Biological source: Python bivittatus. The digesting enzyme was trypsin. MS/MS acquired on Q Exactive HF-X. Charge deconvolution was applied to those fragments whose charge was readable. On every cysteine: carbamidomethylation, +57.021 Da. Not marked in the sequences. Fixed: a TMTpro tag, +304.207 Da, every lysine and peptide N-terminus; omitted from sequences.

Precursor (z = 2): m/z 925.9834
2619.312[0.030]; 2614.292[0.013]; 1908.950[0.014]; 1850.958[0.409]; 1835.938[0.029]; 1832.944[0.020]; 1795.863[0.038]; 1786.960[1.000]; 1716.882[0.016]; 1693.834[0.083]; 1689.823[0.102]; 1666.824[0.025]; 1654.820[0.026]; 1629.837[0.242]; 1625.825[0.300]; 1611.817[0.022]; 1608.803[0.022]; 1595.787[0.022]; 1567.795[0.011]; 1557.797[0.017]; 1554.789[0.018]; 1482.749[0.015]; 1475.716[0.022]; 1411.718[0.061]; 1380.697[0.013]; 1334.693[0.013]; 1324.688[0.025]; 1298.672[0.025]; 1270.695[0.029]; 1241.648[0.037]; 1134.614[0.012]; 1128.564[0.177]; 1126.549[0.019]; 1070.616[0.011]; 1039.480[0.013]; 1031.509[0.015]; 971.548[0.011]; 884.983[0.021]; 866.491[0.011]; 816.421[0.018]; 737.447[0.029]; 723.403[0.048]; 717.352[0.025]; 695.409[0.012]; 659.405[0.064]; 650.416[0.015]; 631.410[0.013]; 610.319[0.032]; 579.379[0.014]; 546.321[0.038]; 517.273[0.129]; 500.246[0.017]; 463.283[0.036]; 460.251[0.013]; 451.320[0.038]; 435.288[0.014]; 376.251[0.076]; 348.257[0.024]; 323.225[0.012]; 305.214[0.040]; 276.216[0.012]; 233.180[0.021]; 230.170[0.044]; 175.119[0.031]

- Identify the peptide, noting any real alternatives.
  1. ASM(ox)LPSQVAEGPSTR (confidence 99%)

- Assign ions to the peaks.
  y1 at 175.119, y4 at 460.251, y5 at 517.273, y7 at 717.352, y8 at 816.421, y10 at 1031.509, y11 at 1128.564, y12 at 1241.648, y14 at 1475.716, b1 at 376.251, b2 at 463.283, b3 at 610.319, b4 at 723.403, b8 at 1134.614, b10 at 1334.693, y5-NH3 at 500.246, y13-CH4SO at 1324.688, y14-CH4SO at 1411.718, b3-CH4SO at 546.321, b4-CH4SO at 659.405, b7-CH4SO at 971.548, b8-CH4SO at 1070.616, b10-CH4SO at 1270.695, b13-H2O at 1557.797, a1 at 348.257, a2 at 435.288, a4 at 695.409, precursor at 1850.958, tag ion at 305.214

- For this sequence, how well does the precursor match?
  We calculate m/z 925.9837, so the error is -0.3 ppm.